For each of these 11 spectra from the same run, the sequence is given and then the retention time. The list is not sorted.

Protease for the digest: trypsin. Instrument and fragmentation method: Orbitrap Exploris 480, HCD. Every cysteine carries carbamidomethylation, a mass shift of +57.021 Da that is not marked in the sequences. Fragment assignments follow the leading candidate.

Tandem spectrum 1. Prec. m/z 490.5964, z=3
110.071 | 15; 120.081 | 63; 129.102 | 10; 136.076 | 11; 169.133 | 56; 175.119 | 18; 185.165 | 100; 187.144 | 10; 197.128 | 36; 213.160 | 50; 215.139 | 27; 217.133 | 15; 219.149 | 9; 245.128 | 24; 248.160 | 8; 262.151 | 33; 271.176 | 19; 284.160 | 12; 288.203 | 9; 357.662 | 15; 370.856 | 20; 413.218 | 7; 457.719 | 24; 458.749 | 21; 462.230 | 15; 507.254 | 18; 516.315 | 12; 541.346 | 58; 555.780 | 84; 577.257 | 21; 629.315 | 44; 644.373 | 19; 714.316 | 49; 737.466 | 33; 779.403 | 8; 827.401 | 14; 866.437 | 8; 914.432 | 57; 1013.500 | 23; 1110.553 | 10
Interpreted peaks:
mz,ion
185.165,a2
555.780,y10²⁺
120.081,immonium F
914.432,y8
169.133,internal PV-CO
213.160,b2
714.316,y6
629.315,y11²⁺
197.128,internal PV
262.151,y2
457.719,y8²⁺
245.128,internal FP
1013.500,y9
577.257,y5
370.856,y10³⁺
175.119,y1
507.254,y9²⁺
357.662,y6²⁺
110.071,immonium H
217.133,internal FP-CO
462.230,y4
827.401,y7
284.160,internal PVS
1110.553,y10
Best hit: IVFPVSIHDAESR
Assignment confidence: 0.99
Not ruled out: -
Retention time: 40.6 min

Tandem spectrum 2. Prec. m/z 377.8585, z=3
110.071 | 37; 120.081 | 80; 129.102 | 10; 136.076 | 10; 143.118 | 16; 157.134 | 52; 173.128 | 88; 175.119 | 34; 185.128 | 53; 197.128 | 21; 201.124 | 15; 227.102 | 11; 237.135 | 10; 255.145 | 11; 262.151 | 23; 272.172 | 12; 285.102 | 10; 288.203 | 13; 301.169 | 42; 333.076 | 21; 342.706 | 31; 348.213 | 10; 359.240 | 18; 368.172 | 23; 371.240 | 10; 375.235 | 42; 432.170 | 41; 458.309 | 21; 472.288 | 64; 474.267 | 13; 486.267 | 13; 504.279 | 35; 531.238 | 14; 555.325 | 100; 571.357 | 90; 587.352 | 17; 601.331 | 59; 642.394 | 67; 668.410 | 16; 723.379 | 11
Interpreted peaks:
mz,ion
120.081,immonium F
601.331,y5
301.169,y5²⁺
375.235,y3
432.170,b3
110.071,immonium H
504.279,y4
175.119,y1
368.172,b3-CH4SO
262.151,y2
531.238,b4
486.267,y4-H2O
Best hit: FM[+15.9949]HVPELSR
Assignment confidence: 0.99
Not ruled out: -
Retention time: 25.9 min

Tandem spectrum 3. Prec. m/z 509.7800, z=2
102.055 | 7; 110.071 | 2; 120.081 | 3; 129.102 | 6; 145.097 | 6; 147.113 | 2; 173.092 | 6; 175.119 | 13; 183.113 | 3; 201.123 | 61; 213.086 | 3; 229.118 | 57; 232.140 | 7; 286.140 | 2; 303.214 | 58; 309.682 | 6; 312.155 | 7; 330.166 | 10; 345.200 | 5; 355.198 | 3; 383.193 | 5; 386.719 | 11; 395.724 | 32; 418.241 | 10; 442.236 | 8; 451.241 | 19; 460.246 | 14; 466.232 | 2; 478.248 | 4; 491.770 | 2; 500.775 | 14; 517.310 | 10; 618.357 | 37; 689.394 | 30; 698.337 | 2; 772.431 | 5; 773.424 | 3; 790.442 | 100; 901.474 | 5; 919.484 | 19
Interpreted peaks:
mz,ion
790.442,y7
201.123,a2
303.214,y2
229.118,b2
618.357,y5
395.724,y7²⁺
689.394,y6
919.484,y8
451.241,y8-H2O²⁺
500.775,prec-H2O²⁺
460.246,y8²⁺
175.119,y1
386.719,y7-H2O²⁺
330.166,b3
517.310,y4
418.241,y3
102.055,immonium E
312.155,b3-H2O
145.097,internal TA-CO
173.092,internal TA
309.682,y5²⁺
345.200,y6²⁺
901.474,y8-H2O
383.193,b4-H2O
772.431,y7-H2O
698.337,b7-H2O
Best hit: VETATVDKR
Assignment confidence: 0.99
Not ruled out: -
Retention time: 6.9 min

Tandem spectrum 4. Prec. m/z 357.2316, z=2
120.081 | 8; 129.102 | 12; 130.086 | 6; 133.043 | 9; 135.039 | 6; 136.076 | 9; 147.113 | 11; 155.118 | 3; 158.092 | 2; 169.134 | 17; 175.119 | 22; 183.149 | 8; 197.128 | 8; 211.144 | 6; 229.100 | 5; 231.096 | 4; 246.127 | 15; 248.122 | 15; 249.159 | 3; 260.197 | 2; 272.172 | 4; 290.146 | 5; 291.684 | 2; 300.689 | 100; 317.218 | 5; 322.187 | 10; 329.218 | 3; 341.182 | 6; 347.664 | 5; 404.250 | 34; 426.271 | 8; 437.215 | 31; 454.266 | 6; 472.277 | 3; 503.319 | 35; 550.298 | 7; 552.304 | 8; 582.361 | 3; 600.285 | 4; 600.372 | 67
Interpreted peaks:
mz,ion
300.689,y6²⁺
600.372,y6
503.319,y5
404.250,y4
169.134,internal PV-CO
129.102,y1-H2O
147.113,y1
426.271,a5
183.149,a2
197.128,internal PV
341.182,internal PVSG
211.144,b2
454.266,b5
130.086,y1-NH3
317.218,y3
582.361,y6-H2O
260.197,y2
291.684,y6-H2O²⁺
Best hit: LPVSGLK
Assignment confidence: 0.99
Not ruled out: -
Retention time: 22.5 min

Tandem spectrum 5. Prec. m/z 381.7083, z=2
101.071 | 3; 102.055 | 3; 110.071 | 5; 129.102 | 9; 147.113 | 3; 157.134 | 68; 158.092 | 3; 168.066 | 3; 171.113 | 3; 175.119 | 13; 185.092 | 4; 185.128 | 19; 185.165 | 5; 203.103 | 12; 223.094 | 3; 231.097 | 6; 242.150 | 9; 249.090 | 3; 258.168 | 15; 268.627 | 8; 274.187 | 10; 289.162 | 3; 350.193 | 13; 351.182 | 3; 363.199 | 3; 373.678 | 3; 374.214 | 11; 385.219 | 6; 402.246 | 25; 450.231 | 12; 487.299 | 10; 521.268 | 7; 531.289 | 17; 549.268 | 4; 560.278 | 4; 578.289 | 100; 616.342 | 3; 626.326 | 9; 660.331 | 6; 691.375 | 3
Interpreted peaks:
mz,ion
578.289,y6
157.134,a2
185.128,b2
175.119,y1
450.231,y4
242.150,b3
521.268,y5
560.278,y6-H2O
158.092,y1-NH3
171.113,internal LG
363.199,y3
691.375,y7
Best hit: ALGASTSR
Assignment confidence: 0.99
Not ruled out: -
Retention time: 6.7 min

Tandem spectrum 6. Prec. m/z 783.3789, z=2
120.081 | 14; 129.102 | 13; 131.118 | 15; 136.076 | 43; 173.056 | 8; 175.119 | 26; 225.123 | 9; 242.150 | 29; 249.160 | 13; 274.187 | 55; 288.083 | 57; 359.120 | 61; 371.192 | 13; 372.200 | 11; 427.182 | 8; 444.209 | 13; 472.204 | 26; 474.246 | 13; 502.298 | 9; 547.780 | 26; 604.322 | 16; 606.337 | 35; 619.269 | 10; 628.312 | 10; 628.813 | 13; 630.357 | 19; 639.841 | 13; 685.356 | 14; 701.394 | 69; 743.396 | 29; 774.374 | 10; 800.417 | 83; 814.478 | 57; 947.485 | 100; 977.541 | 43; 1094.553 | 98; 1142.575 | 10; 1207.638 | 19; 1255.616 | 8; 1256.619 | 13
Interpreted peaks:
mz,ion
947.485,y8
1094.553,y9
800.417,y7
359.120,b4
288.083,b3
606.337,y5
743.396,y6
472.204,b5
175.119,y1
547.780,y9²⁺
1207.638,y10
604.322,y10²⁺
120.081,immonium F
639.841,y11²⁺
474.246,y8²⁺
444.209,a5
774.374,prec-H2O²⁺
619.269,b6
173.056,b2
Best hit: DGDALFFGHGFNIR
Assignment confidence: 0.99
Not ruled out: -
Likely also present: LQELKDELGDNLYIAQLDVR, charge 3, m/z 782.42; its peaks: b2 242.150, y2 274.187, b3 371.192, y4 502.298, y5 630.357, y6 701.394, y7 814.478, y8 977.541, b11 1255.616
Retention time: 46.7 min

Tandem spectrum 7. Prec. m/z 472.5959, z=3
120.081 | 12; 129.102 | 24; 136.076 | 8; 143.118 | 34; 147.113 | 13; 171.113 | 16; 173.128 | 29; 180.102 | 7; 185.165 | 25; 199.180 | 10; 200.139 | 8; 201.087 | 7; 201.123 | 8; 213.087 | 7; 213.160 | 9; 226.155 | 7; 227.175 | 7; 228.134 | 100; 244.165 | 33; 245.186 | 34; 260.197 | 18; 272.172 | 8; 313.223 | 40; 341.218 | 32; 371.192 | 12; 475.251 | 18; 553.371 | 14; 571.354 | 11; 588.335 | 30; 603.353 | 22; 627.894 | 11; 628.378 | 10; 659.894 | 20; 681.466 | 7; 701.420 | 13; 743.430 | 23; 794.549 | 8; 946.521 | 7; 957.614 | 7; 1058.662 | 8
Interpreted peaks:
mz,ion
143.118,a2
588.335,y5
129.102,y1-H2O
475.251,y4
171.113,b2
147.113,y1
701.420,y6
371.192,b4
201.123,y2-NH3
200.139,y2-H2O
946.521,y9
Best hit: AVEAVSSALLEQAK
Assignment confidence: 0.99
Not ruled out: -
Likely also present: VLM[+15.9949]TYLKPVLPK, charge 3, m/z 473.29; its peaks: b2 213.160, y2 244.165, y5 553.371, y6 681.466, y7 794.549, y8 957.614, y9 1058.662
Retention time: 39.5 min

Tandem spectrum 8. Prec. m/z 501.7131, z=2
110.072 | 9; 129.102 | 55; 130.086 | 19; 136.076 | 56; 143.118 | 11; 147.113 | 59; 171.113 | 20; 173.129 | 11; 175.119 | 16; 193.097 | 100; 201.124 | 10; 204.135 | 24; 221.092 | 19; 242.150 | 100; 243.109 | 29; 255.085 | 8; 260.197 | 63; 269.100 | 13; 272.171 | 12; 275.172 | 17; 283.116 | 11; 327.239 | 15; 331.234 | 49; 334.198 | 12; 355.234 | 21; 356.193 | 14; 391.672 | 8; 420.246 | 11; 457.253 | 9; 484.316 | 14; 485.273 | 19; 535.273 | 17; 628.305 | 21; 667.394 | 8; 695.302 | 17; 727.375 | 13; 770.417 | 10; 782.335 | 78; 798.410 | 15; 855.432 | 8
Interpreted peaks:
mz,ion
193.097,a2
782.335,y7
147.113,y1
136.076,immonium Y
129.102,y1-H2O
221.092,b2
130.086,y1-NH3
695.302,y6
535.273,y5
420.246,y4
391.672,y7²⁺
Best hit: GYSCDTATK
Assignment confidence: 0.99
Not ruled out: -
Retention time: 7.7 min

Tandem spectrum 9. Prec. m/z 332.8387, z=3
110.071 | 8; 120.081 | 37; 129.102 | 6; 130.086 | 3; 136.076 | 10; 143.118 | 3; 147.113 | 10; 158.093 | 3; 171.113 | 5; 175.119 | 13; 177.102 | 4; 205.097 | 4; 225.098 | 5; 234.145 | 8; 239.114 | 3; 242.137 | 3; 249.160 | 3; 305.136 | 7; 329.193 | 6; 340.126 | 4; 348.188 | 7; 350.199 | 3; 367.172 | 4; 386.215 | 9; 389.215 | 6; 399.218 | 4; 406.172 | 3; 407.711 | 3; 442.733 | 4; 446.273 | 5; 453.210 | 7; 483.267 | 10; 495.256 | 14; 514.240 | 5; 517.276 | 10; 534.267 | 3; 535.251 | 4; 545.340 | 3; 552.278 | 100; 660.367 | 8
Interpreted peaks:
mz,ion
120.081,immonium F
175.119,y1
483.267,y5
386.215,y4
110.071,immonium H
329.193,y3
514.240,b4
367.172,b3
242.137,y5²⁺
239.114,b2
158.093,y1-NH3
Best hit: HTQFPGPGR
Assignment confidence: 0.99
Not ruled out: -
Retention time: 14.7 min

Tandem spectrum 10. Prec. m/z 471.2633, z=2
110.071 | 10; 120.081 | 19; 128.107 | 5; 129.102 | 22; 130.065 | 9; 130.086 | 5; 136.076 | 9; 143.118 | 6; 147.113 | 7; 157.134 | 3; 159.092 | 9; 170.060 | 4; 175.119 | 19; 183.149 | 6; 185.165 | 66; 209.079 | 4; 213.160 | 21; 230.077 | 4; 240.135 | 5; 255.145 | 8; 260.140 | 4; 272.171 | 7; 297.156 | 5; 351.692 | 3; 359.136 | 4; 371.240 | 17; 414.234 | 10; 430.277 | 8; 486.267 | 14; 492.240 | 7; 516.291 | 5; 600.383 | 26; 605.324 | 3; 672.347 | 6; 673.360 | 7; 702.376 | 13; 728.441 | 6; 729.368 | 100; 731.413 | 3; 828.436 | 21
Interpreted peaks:
mz,ion
729.368,y6
185.165,a2
828.436,y7
213.160,b2
175.119,y1
371.240,y3
486.267,y4
159.092,immonium W
255.145,y2-NH3
272.171,y2
672.347,y5
359.136,internal GWD
Best hit: IVGWDVPR
Assignment confidence: 0.99
Not ruled out: -
Retention time: 37.1 min

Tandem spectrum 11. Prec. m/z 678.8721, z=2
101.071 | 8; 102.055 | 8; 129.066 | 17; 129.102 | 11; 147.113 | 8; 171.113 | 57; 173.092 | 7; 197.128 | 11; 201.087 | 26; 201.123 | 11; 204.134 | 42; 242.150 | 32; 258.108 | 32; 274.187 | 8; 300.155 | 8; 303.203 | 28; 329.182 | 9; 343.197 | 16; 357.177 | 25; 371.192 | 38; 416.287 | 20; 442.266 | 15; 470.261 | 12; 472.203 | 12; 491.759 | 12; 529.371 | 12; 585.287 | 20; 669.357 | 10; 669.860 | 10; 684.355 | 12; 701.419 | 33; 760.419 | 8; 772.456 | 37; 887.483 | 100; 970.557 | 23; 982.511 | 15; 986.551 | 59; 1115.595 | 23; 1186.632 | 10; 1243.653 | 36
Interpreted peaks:
mz,ion
887.483,y9
986.551,y10
171.113,b2
204.134,y2
371.192,b4
772.456,y8
1243.653,y13
701.419,y7
242.150,b3
258.108,internal GAE
303.203,y3
201.087,internal AE
357.177,internal GAEV
1115.595,y11
416.287,y4
585.287,b6
129.066,internal GA
343.197,a4
442.266,a5
529.371,y5
470.261,b5
129.102,y1-H2O
1186.632,y12
669.860,prec-H2O²⁺
101.071,internal GA-CO
102.055,immonium E
147.113,y1
300.155,internal AEV
173.092,internal AE-CO
Best hit: IGAEVDAGDILVGK
Assignment confidence: 0.99
Not ruled out: -
Retention time: 40.9 min